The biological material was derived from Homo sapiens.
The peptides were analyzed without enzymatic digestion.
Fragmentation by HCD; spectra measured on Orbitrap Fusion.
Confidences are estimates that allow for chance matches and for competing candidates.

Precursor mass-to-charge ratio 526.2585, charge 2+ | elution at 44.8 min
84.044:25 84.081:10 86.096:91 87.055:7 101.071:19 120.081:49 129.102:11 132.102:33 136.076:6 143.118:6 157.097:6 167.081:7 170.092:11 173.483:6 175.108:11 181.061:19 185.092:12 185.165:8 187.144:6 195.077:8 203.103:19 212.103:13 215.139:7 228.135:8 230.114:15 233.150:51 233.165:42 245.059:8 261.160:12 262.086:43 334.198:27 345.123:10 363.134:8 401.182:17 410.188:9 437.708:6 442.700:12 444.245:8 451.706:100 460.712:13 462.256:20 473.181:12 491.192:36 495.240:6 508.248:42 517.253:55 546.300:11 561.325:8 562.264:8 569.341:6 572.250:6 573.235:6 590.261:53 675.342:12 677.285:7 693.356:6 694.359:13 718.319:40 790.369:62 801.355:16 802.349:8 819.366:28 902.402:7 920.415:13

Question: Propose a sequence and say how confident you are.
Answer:
1) NM[Oxidation]TQVQTTL: 99%

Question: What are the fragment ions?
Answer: 132.10 (y(1)), 233.15 (y(2)), 334.20 (y(3)), 462.26 (y(4)), 561.33 (y(5)), 262.09 (b(2)), 363.13 (b(3)), 491.19 (b(4)), 590.26 (b(5)), 718.32 (b(6)), 819.37 (b(7)), 920.42 (b(8)), 215.14 (y(2)-18), 444.25 (y(4)-18), 245.06 (b(2)-17), 345.12 (b(3)-18), 473.18 (b(4)-18), 572.25 (b(5)-18), 573.24 (b(5)-17), 801.36 (b(7)-18), 902.40 (b(8)-18), 87.06 (a(1)), 562.26 (a(5)), 517.25 (parent-18^2), 175.11 (TT-28 internal), 185.09 (TT-18 internal), 203.10 (TT internal), 212.10 (TQ-18 internal), 228.14 (QV internal), 230.11 (TQ internal), 84.04 (immonium Q-17), 86.10 (immonium L/I), 101.07 (immonium Q)